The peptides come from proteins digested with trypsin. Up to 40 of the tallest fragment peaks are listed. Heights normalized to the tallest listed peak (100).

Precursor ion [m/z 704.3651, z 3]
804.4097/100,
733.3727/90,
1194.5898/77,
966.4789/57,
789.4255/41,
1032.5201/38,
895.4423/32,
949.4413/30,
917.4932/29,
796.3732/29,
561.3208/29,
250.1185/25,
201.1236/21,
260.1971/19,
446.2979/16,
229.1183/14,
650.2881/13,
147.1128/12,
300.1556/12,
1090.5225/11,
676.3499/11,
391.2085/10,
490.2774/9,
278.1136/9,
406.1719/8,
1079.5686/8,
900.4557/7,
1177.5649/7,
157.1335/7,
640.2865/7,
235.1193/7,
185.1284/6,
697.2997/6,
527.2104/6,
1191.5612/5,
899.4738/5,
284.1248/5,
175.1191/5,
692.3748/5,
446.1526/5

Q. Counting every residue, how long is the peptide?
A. Peptide length = 20 residues.

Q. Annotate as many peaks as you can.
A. 147.1128 is y1, 260.1971 is y2, 446.2979 is y4, 561.3208 is y5, 676.3499 is y6, 733.3727 is y7, 804.4097 is y8, 917.4932 is y9, 1032.5201 is y10, 278.1136 is b2, 406.1719 is b3, 640.2865 is b5, 697.2997 is b6, 796.3732 is b7, 895.4423 is b8, 966.4789 is b9, 1079.5686 is b10, 1194.5898 is b11, 1177.5649 is b11-NH3, 250.1185 is a2, 157.1335 is AI-CO internal, 185.1284 is AI internal, 201.1236 is ID-CO internal, 229.1183 is ID internal, 235.1193 is PH internal, 300.1556 is AID internal, 391.2085 is PHGV internal, 490.2774 is PHGVV internal

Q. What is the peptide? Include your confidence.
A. NYQPHGVVAIDIAGDDSVLK - 99%